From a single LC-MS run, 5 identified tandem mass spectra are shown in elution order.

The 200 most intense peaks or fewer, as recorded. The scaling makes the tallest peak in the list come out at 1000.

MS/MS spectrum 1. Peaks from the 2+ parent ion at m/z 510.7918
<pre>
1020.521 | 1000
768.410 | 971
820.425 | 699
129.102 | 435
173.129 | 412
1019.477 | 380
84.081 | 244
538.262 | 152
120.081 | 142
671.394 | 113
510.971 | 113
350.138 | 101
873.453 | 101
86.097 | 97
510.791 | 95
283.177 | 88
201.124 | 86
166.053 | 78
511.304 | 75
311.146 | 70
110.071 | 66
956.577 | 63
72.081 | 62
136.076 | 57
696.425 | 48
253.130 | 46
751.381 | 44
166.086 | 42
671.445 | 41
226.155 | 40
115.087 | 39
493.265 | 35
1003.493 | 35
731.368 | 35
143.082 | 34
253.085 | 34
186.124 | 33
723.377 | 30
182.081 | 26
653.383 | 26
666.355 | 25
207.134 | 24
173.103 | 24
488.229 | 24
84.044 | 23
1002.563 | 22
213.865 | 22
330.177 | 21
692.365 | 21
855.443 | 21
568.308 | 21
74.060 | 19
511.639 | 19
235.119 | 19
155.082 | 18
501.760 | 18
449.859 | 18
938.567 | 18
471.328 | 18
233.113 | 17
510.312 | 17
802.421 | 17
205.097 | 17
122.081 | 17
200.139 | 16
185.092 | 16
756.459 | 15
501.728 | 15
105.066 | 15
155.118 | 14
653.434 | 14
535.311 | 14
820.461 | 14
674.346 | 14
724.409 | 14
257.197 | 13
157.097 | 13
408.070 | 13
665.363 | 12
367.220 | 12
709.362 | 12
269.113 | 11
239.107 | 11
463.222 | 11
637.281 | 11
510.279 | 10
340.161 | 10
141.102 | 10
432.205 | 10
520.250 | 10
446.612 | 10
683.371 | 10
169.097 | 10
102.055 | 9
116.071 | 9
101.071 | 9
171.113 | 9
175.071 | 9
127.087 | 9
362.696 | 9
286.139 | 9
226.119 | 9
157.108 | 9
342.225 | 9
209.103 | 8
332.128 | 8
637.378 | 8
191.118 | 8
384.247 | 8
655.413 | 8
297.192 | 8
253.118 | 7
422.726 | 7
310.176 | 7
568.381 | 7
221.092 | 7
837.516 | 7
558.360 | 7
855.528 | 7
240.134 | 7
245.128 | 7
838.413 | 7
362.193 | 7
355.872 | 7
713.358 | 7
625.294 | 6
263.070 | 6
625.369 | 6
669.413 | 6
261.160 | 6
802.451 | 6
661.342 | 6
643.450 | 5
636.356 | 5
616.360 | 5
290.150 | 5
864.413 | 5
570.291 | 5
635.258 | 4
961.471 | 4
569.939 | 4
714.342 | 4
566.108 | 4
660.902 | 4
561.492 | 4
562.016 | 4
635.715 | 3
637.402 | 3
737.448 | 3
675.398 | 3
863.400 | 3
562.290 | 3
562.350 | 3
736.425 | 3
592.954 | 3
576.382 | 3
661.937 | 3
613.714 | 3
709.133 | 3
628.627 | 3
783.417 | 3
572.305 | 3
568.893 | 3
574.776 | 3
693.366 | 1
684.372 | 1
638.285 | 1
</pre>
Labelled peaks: y1 +M(+15.99) 166.05, y2 +S 253.09, y3 +P 350.14, y4 +L 463.22, y6 +KT 692.37, y7 +K 820.46, b2 +SI 201.12, b5 +KKT 558.36, b6 +L 671.45, b8 +PS 855.53, y1-CH4SO 102.06, y3-CH4SO 286.14, y3-H2O 332.13, y7-CH4SO 756.46, y7-H2O 802.45, b6-H2O 653.43, b8-H2O 837.52, a2 173.13, a6 643.45, precursor²⁺ 510.79, imm T 74.06, imm K-NH3 84.08, imm L/I 86.10, y6+i 693.37
Best candidate: SIKKTLPSM(+15.99), probability 90%
Chemical formula: C44H81N11O14S; Explained intensity: 18%; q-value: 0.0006

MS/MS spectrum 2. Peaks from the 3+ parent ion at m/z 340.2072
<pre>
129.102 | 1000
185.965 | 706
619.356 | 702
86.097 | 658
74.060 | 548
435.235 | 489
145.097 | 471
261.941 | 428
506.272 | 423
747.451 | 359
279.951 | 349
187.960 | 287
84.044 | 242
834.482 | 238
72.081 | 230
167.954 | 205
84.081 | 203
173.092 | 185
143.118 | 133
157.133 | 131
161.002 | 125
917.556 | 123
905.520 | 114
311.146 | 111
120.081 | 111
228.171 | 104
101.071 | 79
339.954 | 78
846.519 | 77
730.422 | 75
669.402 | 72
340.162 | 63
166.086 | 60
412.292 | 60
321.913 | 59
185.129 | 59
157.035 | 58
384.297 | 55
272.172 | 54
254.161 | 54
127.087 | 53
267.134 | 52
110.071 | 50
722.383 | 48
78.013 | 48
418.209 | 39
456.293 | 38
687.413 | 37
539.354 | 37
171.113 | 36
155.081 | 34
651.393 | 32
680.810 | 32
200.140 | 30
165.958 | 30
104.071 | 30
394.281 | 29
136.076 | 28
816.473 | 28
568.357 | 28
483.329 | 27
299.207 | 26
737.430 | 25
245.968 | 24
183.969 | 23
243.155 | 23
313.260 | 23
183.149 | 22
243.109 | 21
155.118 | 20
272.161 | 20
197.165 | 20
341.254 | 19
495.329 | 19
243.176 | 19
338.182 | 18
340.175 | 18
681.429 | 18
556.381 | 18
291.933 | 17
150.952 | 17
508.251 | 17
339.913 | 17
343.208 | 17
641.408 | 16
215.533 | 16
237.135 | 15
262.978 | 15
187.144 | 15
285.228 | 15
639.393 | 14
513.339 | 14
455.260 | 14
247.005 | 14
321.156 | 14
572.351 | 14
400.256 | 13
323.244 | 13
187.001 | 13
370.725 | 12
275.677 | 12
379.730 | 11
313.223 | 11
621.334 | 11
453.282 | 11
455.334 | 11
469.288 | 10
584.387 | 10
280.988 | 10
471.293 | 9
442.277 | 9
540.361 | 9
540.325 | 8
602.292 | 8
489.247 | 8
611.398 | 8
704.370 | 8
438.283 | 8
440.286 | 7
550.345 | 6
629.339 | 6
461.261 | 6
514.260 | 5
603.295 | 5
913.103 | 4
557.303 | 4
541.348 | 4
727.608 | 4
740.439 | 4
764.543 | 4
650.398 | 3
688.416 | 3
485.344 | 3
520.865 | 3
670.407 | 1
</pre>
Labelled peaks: y2 +RY 338.18, y3 +P 435.24, y4 +A 506.27, y5 +I 619.36, y6 +K 747.45, y7 +V 846.52, y8 +A 917.56, b2 +TA 173.09, b3 +V 272.16, b4 +K 400.26, b5 +I 513.34, b7 +AP 681.43, y2-NH3 321.16, y3-NH3 418.21, y4-NH3 489.25, y6-NH3 730.42, b2-H2O 155.08, b5-H2O 495.33, a1 74.06, a2 145.10, a5 485.34, internal IA-CO 157.13, internal IA 185.13, internal VK 228.17, internal PR 254.16, internal KIA 313.22, internal VKI 341.25, internal AVKI 412.29, internal IAPR 438.28, imm V 72.08, imm K-NH3 84.08, imm L/I 86.10, imm Y 136.08
Best candidate: TAVKIAPRY, probability 99%
Chemical formula: C47H79N13O12; Explained intensity: 46%; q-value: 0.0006
Likely co-fragmented peptide: VAKTLGREF (3+), giving y1 166.09, b2 171.11, b3 299.21, y4 508.25, y5 621.33, y6 722.38

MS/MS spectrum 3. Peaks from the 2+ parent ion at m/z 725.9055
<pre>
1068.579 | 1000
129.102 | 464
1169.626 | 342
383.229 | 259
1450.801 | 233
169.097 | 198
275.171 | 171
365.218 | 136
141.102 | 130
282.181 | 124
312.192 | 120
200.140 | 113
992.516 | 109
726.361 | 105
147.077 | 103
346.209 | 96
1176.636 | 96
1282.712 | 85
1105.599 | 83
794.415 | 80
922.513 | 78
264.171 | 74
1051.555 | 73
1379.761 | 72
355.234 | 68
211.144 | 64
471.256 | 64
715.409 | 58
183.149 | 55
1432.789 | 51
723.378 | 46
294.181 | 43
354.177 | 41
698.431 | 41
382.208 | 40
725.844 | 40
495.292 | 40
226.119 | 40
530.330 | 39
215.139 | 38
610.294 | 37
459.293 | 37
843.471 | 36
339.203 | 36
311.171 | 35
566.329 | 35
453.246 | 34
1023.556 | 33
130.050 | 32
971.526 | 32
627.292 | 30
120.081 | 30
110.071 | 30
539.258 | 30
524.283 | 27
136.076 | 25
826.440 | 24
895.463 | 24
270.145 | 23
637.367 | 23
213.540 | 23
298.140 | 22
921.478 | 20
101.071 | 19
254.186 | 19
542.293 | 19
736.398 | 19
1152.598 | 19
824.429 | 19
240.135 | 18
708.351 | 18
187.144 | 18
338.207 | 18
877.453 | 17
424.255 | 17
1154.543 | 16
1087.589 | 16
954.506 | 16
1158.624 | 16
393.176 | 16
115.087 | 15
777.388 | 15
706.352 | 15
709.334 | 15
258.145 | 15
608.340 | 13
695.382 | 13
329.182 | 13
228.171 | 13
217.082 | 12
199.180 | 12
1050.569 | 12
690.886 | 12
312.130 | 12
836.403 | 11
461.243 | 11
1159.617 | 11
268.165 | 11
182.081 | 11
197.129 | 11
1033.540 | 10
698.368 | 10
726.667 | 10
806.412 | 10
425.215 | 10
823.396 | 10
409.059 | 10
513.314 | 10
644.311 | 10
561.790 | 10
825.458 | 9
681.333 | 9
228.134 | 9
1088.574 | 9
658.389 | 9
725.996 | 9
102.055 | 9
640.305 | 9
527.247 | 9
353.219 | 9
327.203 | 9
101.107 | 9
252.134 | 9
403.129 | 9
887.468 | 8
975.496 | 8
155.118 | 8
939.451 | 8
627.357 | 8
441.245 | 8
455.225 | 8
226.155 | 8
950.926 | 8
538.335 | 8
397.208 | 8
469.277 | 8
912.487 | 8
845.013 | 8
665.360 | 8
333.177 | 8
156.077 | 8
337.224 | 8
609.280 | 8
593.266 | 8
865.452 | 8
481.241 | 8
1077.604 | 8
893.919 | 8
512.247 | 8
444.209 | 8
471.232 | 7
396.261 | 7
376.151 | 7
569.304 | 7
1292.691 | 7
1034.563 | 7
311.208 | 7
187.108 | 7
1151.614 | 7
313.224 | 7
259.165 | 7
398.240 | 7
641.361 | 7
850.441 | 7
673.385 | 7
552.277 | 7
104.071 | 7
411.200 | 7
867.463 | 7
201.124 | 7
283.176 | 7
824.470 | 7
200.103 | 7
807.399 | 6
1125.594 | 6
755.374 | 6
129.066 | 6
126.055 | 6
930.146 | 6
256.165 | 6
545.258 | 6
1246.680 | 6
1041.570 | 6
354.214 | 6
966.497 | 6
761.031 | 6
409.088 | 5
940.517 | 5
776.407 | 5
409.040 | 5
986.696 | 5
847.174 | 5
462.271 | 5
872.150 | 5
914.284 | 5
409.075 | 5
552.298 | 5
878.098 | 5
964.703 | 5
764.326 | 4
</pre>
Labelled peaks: y1 +Q 147.08, y2 +K 275.17, y3 +A 346.21, y4 +L 459.29, y5 +A 530.33, y6 +Q 658.39, y7 +G 715.41, y8 +Q 843.47, y9 +Q 971.53, y10 +P 1068.58, y11 +T 1169.63, y12 +I 1282.71, y13 +P 1379.76, b2 +AP 169.10, b3 +I 282.18, b4 +T 383.23, b6 +PQ 608.34, b7 +Q 736.40, b9 +GQ 921.48, b10 +A 992.52, b11 +L 1105.60, b12 +A 1176.64, y1-H2O 129.07, y1-NH3 130.05, y2-NH3 258.15, y3-NH3 329.18, y6-NH3 641.36, y8-NH3 826.44, y9-NH3 954.51, y10-NH3 1051.56, y11-H2O 1151.61, y11-NH3 1152.60, b3-H2O 264.17, b4-H2O 365.22, b5-H2O 462.27, b10-NH3 975.50, b11-H2O 1087.59, b11-NH3 1088.57, b12-H2O 1158.62, a2 141.10, a3 254.19, a4 355.23, a11 1077.60, precursor 1450.80, internal PI-CO 183.15, internal IT-CO 187.14, internal IT-H2O 197.13, internal QA 200.10, internal AK 200.14, internal PI 211.14, internal IT 215.14, internal PQ 226.12, internal ALA 256.17, internal PIT-H2O 294.18, internal PIT 312.19, internal LAK 313.22, internal PQQ 354.18, internal PQQG 411.20, internal TPQQ 455.23, internal PQQGQ 539.26, internal PQQGQA 610.29, internal PITPQQ 665.36, imm Q 101.07, imm K 101.11, b12-H2O+i 1159.62
Best candidate: APITPQQGQALAKQ, probability 99%
Chemical formula: C63H107N19O20; Explained intensity: 65%; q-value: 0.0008

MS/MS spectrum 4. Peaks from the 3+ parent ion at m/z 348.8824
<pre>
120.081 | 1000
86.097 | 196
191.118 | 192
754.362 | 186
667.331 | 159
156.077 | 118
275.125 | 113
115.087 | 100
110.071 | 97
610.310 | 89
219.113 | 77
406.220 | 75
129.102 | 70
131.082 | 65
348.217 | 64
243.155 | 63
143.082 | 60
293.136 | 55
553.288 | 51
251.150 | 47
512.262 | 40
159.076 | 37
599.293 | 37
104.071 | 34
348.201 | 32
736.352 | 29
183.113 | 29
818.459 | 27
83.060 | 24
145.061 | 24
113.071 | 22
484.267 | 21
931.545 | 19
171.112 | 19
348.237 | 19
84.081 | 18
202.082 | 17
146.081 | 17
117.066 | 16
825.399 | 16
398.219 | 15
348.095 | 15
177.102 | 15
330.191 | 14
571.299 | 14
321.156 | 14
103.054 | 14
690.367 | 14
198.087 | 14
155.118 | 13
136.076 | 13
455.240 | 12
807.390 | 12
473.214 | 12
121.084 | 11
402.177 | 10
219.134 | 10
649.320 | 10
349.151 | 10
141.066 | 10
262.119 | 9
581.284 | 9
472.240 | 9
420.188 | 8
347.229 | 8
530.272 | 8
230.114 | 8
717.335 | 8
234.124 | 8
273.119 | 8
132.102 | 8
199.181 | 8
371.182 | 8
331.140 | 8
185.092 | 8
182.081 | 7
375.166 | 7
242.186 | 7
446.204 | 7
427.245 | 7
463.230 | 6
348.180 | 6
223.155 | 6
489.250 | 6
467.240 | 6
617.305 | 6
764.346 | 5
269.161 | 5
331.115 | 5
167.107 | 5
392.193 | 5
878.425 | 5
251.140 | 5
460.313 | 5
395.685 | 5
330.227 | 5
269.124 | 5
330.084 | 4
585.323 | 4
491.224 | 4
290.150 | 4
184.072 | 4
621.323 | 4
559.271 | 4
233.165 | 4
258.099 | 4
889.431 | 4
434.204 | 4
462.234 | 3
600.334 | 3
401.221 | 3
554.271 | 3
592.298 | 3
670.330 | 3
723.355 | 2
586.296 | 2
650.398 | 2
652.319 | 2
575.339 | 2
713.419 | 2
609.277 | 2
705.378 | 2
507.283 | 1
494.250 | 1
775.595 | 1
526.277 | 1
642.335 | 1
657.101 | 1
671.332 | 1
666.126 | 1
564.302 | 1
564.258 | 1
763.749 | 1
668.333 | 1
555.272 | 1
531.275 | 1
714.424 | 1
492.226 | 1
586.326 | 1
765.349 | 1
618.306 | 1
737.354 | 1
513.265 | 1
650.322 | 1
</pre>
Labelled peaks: y1 +H 156.08, y2 +H 293.14, y6 690.37, y7 +K 818.46, y8 +L 931.55, y2-H2O 275.13, y7-NH3²⁺ 401.22, a2 199.18, imm K-NH3 84.08, imm L/I 86.10, imm H 110.07
Best candidate: LLKAQVVHH, probability 85% or another sequence or form, probability 15%
Chemical formula: C48H81N15O11; Explained intensity: 17%
Likely co-fragmented peptide: FAASGGFLHH (3+), giving b2 219.11, b3 290.15, y3 406.22, b5 434.20, b6 491.22, y4 553.29, y5 610.31, y6 667.33, y7 754.36, y8 825.40

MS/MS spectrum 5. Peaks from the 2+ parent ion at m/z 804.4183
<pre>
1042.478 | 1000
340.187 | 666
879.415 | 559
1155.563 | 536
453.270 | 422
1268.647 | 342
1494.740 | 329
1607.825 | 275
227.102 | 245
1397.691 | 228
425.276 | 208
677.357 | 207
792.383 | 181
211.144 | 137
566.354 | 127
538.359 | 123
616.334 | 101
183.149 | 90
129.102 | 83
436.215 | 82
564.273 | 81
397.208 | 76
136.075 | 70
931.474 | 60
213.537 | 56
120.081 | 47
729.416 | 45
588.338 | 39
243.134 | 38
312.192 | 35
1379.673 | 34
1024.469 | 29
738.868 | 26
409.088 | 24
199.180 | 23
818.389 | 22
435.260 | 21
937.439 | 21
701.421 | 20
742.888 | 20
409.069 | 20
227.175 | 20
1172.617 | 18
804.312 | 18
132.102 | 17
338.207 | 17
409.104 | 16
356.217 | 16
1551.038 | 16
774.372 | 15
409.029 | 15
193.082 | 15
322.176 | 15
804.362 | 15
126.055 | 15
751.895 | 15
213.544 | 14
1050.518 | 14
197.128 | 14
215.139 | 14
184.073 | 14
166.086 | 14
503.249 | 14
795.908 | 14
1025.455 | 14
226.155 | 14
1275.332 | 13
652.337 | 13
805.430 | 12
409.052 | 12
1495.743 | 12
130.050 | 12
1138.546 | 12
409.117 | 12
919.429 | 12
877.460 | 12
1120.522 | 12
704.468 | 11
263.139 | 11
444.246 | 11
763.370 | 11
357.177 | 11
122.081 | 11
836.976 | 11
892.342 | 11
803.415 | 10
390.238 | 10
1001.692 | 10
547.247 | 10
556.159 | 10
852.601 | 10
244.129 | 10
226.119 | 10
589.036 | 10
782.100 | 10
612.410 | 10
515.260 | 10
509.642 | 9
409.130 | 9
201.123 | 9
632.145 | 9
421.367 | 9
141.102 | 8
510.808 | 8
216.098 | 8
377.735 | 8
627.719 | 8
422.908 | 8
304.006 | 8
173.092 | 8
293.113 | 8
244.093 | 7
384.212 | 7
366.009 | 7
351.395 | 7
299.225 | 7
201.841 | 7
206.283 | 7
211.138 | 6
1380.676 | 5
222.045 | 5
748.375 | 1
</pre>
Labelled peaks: y2 +SS 193.08, y4 +RS 436.22, y5 +Q 564.27, y6 +L 677.36, y7 +D 792.38, y8 +S 879.42, y9 +Y 1042.48, y10 +L 1155.56, y11 +L 1268.65, y12 +E 1397.69, y13 +P 1494.74, b2 +IP 211.14, b3 +E 340.19, b4 +L 453.27, b5 +L 566.35, b6 +Y 729.42, b8 +SD 931.47, b10 +LQ 1172.62, b13²⁺ +RSS 751.90, y5-NH3 547.25, y7-H2O 774.37, y9-H2O 1024.47, y9-NH3 1025.46, y10-NH3 1138.55, y12-H2O 1379.67, y13-H2O²⁺ 738.87, b3-H2O 322.18, b4-H2O 435.26, b13-H2O²⁺ 742.89, a2 183.15, a3 312.19, a4 425.28, a5 538.36, a6 701.42, precursor-NH3²⁺ 795.91, precursor 1607.83, internal LL-CO 199.18, internal EL-CO 215.14, internal PE 227.10, internal LL 227.18, internal EL 243.13, internal ELL-H2O 338.21, internal ELL 356.22, internal DLQ 357.18, internal LLY 390.24, internal PELLY 616.33, imm Y 136.08, y12-H2O+i 1380.68, y13+i 1495.74
Best candidate: IPELLYSDLQRSSS, probability 99%
Chemical formula: C70H114N18O25; Explained intensity: 86%; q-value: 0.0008

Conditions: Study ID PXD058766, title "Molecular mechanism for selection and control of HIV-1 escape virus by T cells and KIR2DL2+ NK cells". Species in the dataset: Homo sapiens and Human immunodeficiency virus 1. Sample conditions: strain: CD4.221-C*12:02; material: B lymphoblastoid cells; treatment: HIV-1 NL4-3 PolV472A infection; genotype: virus Pol V472A mutant; time: 3 days post infection; extract: HLA class I peptides (W6/32 immunoprecipitation); fraction: odd fraction pool. Note that the peptides were measured with no protease digestion. Which instrument? Q Exactive HF.